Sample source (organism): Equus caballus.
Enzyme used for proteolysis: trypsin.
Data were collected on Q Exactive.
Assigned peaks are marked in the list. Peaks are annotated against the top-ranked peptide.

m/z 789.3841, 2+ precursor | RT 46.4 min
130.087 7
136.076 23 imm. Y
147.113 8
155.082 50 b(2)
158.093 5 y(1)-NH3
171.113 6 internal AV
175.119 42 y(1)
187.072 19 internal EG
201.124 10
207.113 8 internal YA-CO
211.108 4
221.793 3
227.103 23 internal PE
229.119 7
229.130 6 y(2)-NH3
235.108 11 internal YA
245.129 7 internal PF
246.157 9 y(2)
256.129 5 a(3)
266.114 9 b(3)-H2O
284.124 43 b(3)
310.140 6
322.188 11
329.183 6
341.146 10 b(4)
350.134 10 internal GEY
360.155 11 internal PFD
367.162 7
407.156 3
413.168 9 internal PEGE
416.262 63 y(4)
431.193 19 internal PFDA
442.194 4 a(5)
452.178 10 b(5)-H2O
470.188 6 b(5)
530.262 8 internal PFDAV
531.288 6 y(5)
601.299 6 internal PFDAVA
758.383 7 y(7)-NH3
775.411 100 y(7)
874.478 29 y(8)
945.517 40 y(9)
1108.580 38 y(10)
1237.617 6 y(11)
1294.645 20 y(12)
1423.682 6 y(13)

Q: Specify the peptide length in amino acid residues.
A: A total of 15 residues.

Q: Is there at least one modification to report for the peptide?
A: Nope.

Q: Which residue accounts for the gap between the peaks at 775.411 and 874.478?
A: It works out to 99.067, which fits valine (V) (residue mass 99.068).

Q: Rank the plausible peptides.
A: GPEGEYAVPFDAVAR (confidence 0.99)